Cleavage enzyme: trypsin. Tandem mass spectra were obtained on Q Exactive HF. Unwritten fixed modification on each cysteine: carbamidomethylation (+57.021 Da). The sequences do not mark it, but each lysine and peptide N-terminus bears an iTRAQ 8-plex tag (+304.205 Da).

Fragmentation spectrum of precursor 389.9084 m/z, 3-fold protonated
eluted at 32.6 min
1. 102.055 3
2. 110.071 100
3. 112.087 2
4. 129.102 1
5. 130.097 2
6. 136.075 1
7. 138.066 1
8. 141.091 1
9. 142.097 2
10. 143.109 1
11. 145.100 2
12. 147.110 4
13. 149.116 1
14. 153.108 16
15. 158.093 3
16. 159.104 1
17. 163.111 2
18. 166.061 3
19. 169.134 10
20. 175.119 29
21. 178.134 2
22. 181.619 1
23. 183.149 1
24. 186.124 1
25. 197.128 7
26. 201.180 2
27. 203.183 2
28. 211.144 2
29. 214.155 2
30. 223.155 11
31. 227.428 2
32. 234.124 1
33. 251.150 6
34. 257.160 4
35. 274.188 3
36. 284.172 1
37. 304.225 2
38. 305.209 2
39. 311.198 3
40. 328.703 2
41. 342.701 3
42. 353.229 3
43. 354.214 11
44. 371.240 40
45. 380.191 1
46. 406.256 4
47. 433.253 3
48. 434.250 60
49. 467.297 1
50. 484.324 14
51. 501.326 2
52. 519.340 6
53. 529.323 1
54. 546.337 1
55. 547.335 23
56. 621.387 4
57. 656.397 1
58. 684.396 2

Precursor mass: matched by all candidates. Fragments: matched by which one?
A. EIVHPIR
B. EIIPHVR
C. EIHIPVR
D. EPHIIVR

It is C, EIHIPVR.

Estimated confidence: confident, 99%
Peaks accounted for: {"imm E": 102.055, "imm H": 110.071, "imm R-NH3": 112.087, "y1-NH3+": 158.093, "int(PV-CO)": 169.134, "y1+": 175.119, "int(IP-CO)": 183.149, "y3++": 186.124, "int(PV)": 197.128, "int(IP)": 211.144, "int(IH-CO)": 223.155, "int(IH)": 251.150, "y2-NH3+": 257.160, "y2+": 274.188, "y5++": 311.198, "b3++": 342.701, "y3-H2O+": 353.229, "y3-NH3+": 354.214, "y3+": 371.240, "a1+": 406.256, "b1+": 434.250, "y4-NH3+": 467.297, "y4+": 484.324, "a2+": 519.340, "b2-H2O+": 529.323, "b2+": 547.335, "y5+": 621.387, "a3+": 656.397, "b3+": 684.396}